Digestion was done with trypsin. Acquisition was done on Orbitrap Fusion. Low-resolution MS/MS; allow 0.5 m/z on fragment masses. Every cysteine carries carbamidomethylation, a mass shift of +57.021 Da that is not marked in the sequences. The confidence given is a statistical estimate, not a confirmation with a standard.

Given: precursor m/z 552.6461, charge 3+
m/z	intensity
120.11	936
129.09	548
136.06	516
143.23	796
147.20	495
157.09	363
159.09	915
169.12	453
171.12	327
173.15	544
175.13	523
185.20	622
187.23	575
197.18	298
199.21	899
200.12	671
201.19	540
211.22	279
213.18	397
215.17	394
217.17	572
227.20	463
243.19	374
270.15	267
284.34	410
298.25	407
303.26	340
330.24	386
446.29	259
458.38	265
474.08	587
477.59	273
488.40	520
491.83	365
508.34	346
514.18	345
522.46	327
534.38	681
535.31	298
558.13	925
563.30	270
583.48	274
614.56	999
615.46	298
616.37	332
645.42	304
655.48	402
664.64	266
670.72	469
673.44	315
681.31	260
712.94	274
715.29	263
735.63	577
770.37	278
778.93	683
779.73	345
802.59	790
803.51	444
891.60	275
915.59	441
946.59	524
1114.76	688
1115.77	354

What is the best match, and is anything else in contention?
VSEIIAQIWQANKR [confident]

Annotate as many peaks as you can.
m/z 175.13: y1
m/z 303.26: y2
m/z 488.40: y4
m/z 616.37: y5
m/z 802.59: y6
m/z 915.59: y7
m/z 458.38: y7 2+
m/z 522.46: y8 2+
m/z 1114.76: y9
m/z 558.13: y9 2+
m/z 614.56: y10 2+
m/z 735.63: y12 2+
m/z 778.93: y13 2+
m/z 187.23: b2
m/z 770.37: y13-H2O 2+ or y13-NH3 2+
m/z 159.09: Imm-W
m/z 803.51: y6 iso1
m/z 1115.77: y9 iso1

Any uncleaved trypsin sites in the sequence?
1, located after K13.

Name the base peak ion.
For m/z 614.56, the assignment is y10 2+: the last 10 residues (IAQIWQANKR), charge 2+.

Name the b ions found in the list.
b2.